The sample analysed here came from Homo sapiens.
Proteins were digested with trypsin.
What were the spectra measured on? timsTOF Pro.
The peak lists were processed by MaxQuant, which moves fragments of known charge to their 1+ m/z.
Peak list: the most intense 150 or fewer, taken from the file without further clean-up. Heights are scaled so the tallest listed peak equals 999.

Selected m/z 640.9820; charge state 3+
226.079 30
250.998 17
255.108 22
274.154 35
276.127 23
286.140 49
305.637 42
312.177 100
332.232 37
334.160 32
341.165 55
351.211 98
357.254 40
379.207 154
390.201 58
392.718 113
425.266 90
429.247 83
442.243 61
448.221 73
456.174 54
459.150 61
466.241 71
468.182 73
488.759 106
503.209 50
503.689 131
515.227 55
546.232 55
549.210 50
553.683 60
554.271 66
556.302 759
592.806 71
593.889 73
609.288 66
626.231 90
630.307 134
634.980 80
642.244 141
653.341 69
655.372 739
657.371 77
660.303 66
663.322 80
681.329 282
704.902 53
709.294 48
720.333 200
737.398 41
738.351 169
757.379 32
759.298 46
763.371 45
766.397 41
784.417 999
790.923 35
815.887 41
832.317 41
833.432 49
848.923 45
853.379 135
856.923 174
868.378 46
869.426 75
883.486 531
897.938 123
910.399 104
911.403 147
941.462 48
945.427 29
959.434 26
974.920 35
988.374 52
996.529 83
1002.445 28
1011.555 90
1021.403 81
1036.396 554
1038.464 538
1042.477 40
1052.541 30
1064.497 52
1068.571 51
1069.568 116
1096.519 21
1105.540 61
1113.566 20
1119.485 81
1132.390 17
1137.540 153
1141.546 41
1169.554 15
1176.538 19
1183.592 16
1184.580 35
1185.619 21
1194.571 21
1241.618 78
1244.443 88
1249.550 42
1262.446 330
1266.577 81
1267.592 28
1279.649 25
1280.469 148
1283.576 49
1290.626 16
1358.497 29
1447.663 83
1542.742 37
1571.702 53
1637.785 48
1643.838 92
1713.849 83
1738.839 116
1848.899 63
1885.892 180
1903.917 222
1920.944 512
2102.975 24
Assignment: AHGISSQGN[Deamidated]GQVEVMLHR
P(correct): 99%
Not ruled out: none found
Theoretical neutral mass: 1919.9272 Da | Taxon: Homo sapiens | Order not fixed by the main ion series: A1-H2, G3-I4, S6-Q7, H17-R18
What each peak is:
312.18	y_2
425.27	y_3
556.30	y_4
655.37	y_5
784.42	y_6
392.72	y_6²⁺
883.49	y_7
442.24	y_7²⁺
1011.56	y_8
1068.57	y_9
1183.59	y_10
1542.74	y_14
856.92	y_16²⁺
379.21	b_4
466.24	b_5
681.33	b_7
341.17	b_7²⁺
738.35	b_8
853.38	b_9
910.40	b_10
1038.46	b_11
1137.54	b_12
1266.58	b_13
766.40	y_6-H2O
763.37	y_14-NH3²⁺
1637.79	y_15-H2O
663.32	b_7-H2O
720.33	b_8-H2O
1249.55	b_13-NH3
351.21	a_4
653.34	a_7
634.98	precursor-H2O³⁺
1920.94	precursor
1267.59	b_13+i